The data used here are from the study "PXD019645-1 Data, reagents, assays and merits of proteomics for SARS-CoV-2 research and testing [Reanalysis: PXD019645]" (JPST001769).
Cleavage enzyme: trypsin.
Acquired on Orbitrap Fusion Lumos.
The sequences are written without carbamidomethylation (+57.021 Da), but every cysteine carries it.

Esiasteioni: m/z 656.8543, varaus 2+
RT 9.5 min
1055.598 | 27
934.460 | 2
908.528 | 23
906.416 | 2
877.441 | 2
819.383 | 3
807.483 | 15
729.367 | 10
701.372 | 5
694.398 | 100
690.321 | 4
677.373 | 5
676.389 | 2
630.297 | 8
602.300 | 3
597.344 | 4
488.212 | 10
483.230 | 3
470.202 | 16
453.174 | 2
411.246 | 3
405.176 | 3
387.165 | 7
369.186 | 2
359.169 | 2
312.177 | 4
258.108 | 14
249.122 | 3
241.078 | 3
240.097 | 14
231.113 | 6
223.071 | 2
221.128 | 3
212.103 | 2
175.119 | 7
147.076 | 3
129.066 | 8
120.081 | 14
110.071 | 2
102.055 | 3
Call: EQFTLPSVVHR (99%)
Chemical formula: C59H93N17O17
Calculated monoisotopic mass: 1311.6935 Da
Matched intensity: 77%
Bonds covered: 8 of 10
Neutral mass: 1311.694 Da
Order not shown by the fragments: E1-Q2, S7-V8
Explained peaks:
1055.598 | 27 = y9
934.460 | 2 = ?
908.528 | 23 = y8
906.416 | 2 = ?
877.441 | 2 = ?
819.383 | 3 = ?
807.483 | 15 = y7
729.367 | 10 = ?
701.372 | 5 = ?
694.398 | 100 = y6
690.321 | 4 = ?
677.373 | 5 = y6-NH3
676.389 | 2 = y6-H2O
630.297 | 8 = ?
602.300 | 3 = ?
597.344 | 4 = y5
488.212 | 10 = b4-H2O
483.230 | 3 = ?
470.202 | 16 = ?
453.174 | 2 = ?
411.246 | 3 = y3
405.176 | 3 = b3
387.165 | 7 = b3-H2O
369.186 | 2 = ?
359.169 | 2 = ?
312.177 | 4 = y2
258.108 | 14 = b2
249.122 | 3 = internal FT
241.078 | 3 = b2-NH3
240.097 | 14 = b2-H2O
231.113 | 6 = internal FT-H2O
223.071 | 2 = ?
221.128 | 3 = internal FT-CO
212.103 | 2 = ?
175.119 | 7 = y1
147.076 | 3 = ?
129.066 | 8 = ?
120.081 | 14 = immonium F
110.071 | 2 = immonium H
102.055 | 3 = a1